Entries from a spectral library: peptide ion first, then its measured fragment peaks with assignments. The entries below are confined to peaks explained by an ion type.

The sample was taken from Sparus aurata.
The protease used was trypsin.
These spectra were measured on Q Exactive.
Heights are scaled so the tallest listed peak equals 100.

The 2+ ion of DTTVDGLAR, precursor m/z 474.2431
72.08 44 Imm-V
74.06 15 Imm-T
86.10 100 Imm-L/I
88.04 6 a1
173.13 24 internal-TV-CO
175.12 21 y1
189.09 19 a2
199.07 7 b2-H2O
201.12 14 internal-TV
217.08 9 b2
246.16 9 y2
300.12 12 b3-H2O
416.26 22 y4
531.29 36 y5
630.36 13 y6
Certainty: 99%